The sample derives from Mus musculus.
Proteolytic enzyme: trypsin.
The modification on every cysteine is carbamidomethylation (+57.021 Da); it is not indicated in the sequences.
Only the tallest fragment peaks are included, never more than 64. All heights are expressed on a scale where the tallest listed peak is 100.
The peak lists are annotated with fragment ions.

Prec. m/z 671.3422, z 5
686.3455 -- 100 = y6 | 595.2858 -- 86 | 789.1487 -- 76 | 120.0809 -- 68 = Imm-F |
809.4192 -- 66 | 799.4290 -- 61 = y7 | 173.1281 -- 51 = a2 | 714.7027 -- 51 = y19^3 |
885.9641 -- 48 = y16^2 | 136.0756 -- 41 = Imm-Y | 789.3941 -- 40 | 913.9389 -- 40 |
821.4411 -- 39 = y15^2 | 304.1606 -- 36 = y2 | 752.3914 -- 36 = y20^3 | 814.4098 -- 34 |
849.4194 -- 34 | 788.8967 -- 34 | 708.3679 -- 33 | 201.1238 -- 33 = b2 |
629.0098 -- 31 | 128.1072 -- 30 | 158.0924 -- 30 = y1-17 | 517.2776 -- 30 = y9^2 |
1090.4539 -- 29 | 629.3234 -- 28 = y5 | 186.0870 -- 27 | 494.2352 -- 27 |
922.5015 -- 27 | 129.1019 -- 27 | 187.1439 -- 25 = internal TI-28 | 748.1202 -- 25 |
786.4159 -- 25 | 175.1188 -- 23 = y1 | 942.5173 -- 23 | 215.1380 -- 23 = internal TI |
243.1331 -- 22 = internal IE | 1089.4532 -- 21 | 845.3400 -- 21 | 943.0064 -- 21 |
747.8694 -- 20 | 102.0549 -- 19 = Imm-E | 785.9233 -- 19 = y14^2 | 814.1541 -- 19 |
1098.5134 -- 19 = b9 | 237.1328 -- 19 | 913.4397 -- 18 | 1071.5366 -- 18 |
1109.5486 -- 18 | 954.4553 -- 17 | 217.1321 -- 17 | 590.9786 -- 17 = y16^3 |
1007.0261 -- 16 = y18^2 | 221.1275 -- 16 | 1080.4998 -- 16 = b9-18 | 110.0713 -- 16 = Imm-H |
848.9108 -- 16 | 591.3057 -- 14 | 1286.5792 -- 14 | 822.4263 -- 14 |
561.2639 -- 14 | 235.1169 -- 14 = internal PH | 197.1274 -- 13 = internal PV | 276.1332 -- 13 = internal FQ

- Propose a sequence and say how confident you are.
  VTFQDKDYTIEEIEAGRLPNPHLGPVEER (confident)

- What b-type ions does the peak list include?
  b2 and b9.

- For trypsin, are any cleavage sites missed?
  The number of missed sites is 2: after K6 and R17.